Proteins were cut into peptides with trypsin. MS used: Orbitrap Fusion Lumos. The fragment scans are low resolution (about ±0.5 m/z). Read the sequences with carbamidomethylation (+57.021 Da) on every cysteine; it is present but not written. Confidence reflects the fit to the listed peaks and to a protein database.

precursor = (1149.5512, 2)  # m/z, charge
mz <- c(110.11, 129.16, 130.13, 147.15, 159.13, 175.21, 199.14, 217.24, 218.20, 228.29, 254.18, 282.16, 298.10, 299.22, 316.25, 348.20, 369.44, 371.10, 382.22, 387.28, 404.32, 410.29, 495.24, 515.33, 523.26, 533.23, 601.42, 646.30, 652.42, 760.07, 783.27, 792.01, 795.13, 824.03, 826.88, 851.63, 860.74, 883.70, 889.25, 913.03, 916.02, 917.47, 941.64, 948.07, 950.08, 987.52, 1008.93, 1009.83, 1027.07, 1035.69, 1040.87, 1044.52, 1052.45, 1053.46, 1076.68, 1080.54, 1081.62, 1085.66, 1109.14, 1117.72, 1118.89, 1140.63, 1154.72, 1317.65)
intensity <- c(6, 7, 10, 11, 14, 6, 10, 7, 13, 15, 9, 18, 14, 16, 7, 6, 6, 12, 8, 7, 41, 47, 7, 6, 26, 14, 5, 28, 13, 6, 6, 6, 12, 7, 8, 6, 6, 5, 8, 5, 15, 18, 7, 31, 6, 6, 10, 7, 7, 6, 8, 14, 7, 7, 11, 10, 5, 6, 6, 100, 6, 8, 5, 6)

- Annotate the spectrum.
  147.15 = y1, 218.20 = y2, 404.32 = y3, 533.23 = y4, 646.30 = y5, 760.07 = y12++, 824.03 = y13++, 1008.93 = y16++, 282.16 = b3, 410.29 = b4, 523.26 = b5, 652.42 = b6, 917.47 = b8, 1080.54 = b9, 826.88 = b14++, 948.07 = b16++, 1076.68 = b18++, 129.16 = y1-H2O, 130.13 = y1-NH3, 387.28 = y3-NH3, 515.33 = y4-H2O, 987.52 = y8-H2O, 254.18 = a3, 382.22 = a4, 495.24 = a5, 1052.45 = a9, 1140.63 = precursor-H2O++, 110.11 = immonium H, 159.13 = immonium W, 1081.62 = b9 iso1

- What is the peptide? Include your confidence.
  [Gln->pyro-Glu]-QAVQIEQHYGRPM[Oxidation]DIEWAK
ID confidence: very high, 99%
Competing matches: none in contention

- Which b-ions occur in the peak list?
  b3, b4, b5, b6, b8, b9, b14, b16 and b18.

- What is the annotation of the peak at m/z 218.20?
  Identity of m/z 218.20: y2 - the last 2 residues (AK), charge 1+.